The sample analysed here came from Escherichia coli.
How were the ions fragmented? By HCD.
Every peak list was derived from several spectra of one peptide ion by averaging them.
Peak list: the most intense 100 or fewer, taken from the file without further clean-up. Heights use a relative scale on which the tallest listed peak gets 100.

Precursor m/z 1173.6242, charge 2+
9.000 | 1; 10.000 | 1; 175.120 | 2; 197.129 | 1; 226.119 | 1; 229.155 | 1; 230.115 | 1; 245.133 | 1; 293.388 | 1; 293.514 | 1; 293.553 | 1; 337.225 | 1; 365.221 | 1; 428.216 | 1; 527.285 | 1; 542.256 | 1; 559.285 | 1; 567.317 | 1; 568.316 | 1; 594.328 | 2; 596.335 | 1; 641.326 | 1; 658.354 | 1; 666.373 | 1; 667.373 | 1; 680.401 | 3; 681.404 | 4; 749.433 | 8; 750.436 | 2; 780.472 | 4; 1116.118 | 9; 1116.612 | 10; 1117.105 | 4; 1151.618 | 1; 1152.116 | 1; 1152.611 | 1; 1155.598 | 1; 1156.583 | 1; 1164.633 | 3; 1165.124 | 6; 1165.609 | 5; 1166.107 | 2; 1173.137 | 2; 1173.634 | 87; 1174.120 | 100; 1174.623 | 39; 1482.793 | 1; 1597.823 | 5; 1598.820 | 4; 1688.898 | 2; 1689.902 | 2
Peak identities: 175.120 = y1, 749.433 = y6, 1688.898 = y16, 1116.118 = y21++, 559.285 = b5, 658.354 = b6, 1482.793 = b15, 1597.823 = b16, 542.256 = b5-NH3, 641.326 = b6-NH3, 1164.633 = prec-H2O++, 1165.124 = prec-NH3++, 1173.634 = prec++, 197.129 = int. VP, 750.436 = y6 isotope, 1116.612 = y21++ isotope, 1117.105 = y21++ 2nd isotope, 1165.609 = prec-NH3++ isotope, 1166.107 = prec-NH3++ 2nd isotope, 1174.120 = prec++ isotope, 1174.623 = prec++ 2nd isotope, 1598.820 = b16 isotope, 1689.902 = y16 isotope
Proposed peptide: DSSLRVPNGVSGTVIDVQVFTR (90%)
Mods: none
Theoretical neutral mass: 2345.2339 Da
Explained intensity: 89%
Cleavages seen: 6 of 21
Species: Escherichia coli
Stretches of unproven order: S2-R5, P7-I15, V17-T21